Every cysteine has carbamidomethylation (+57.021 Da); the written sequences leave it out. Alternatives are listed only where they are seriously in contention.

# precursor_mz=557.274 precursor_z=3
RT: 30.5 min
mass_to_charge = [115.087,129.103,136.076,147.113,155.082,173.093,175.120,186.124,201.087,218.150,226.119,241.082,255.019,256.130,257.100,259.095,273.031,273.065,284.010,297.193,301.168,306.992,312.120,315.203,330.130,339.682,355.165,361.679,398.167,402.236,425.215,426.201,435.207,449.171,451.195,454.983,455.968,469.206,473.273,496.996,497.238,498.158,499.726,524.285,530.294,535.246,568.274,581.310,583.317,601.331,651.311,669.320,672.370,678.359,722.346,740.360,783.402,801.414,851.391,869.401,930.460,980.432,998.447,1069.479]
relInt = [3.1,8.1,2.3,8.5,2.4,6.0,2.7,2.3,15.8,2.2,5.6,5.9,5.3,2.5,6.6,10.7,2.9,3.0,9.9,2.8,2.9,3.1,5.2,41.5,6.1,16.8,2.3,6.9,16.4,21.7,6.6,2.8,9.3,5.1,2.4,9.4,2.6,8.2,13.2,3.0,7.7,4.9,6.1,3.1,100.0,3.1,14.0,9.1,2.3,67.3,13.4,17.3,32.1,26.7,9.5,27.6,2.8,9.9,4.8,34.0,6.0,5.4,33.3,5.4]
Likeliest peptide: (carb)-PRGDVTAEEAAGASPAK
Reliability: very likely
Modified residues: carbamylation on the N-terminus
Calculated monoisotopic mass: 1668.8067 Da
Intensity explained: 77%
Cleavages seen: 12 of 16
Neutral mass: 1668.800 Da
Order not fixed by the main ion series: P1-V5
Explained peaks: {"129.103": "y1-H2O", "147.113": "y1", "155.082": "internal-TA-H2O", "173.093": "internal-TA", "201.087": "internal-AE", "218.150": "y2", "241.082": "internal-EE-H2O", "256.130": "internal-ASP", "259.095": "internal-EE", "297.193": "y3-H2O", "301.168": "y7^2+", "312.120": "internal-AEE-H2O", "315.203": "y3", "330.130": "internal-AEE", "361.679": "b7-H2O^2+", "402.236": "y4", "426.201": "b8-H2O^2+", "435.207": "b8^2+", "473.273": "y5", "499.726": "b9^2+", "530.294": "y6", "535.246": "b10^2+", "568.274": "b5", "583.317": "y7-H2O", "601.331": "y7", "651.311": "b6-H2O", "669.320": "b6", "672.370": "y8", "722.346": "b7-H2O", "740.360": "b7", "783.402": "y9-H2O", "801.414": "y9", "851.391": "b8-H2O", "869.401": "b8", "930.460": "y10", "980.432": "b9-H2O", "998.447": "b9", "1069.479": "b10"}

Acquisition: The sample was prepared from Homo sapiens. The peptide ions were fragmented by HCD.